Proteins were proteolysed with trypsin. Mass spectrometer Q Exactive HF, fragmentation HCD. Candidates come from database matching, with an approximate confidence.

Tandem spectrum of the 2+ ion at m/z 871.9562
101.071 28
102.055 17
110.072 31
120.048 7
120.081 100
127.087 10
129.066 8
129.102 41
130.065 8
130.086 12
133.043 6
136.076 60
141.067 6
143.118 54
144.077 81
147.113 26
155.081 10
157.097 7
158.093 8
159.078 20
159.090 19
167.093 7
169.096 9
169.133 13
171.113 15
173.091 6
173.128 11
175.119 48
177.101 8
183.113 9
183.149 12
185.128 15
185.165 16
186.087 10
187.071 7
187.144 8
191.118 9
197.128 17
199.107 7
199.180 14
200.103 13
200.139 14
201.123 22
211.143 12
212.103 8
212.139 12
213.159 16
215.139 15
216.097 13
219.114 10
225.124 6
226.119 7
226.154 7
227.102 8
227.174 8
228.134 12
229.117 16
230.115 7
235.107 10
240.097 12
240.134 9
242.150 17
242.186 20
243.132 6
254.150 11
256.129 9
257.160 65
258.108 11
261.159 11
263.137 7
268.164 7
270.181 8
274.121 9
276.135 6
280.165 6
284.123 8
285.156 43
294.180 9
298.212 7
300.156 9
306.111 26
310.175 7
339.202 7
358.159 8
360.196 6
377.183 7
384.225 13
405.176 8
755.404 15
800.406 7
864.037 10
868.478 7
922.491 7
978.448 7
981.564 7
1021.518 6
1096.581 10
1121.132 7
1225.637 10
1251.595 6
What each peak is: imm. Q 101.071, imm. E 102.055, imm. F 120.081, y1-H2O 129.102, y1-NH3 130.086, imm. Y 136.076, b2-H2O 141.067, y1 147.113, b2 159.078, b3 306.111, y2 310.175, int(LED) 358.159, a4 377.183, b4 405.176, y6 755.404, y7 868.478, y8 981.564, y9 1096.581, y10 1225.637
Leading candidate: SAM[+15.9949]VLEDLIGQFLYK - 0.99
Elemental formula: C80H127N17O24S
Precursor error: +1.0 ppm
Share of listed intensity explained: 28%
Bond coverage: 10 of 14
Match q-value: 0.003
Measured neutral mass: 1741.898 Da
Residues whose order the peaks leave open: S1-A2, G10-L13